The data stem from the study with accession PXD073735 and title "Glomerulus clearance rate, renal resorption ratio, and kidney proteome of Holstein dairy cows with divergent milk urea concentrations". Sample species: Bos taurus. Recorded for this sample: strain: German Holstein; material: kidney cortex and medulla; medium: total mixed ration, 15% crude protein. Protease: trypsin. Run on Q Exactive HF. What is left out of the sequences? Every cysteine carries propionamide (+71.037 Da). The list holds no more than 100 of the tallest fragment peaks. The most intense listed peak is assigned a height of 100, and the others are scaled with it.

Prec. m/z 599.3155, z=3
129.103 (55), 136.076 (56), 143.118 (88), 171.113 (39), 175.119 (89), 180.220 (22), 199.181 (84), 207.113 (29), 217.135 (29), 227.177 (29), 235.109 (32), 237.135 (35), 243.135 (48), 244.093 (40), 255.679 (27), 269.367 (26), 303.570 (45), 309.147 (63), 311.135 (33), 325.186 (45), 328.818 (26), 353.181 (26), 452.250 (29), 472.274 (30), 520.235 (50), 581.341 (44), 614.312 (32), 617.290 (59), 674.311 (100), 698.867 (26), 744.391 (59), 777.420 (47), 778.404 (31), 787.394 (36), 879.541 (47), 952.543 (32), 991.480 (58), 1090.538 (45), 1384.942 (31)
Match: GGELLVHVGFLGPSEER (99%)
Elemental formula: C80H126N22O25
Calculated monoisotopic mass: 1794.9264 Da
Bond coverage: 8 of 16
Organism: Bos taurus
Observed mass: 1794.925 Da
Assignments: y1 (175.119), b3 (244.093), y5^2+ (309.147), b5-18 (452.250), y4 (520.235), y11^2+ (614.312), y5 (617.290), y6 (674.311), y7 (787.394), y9 (991.480)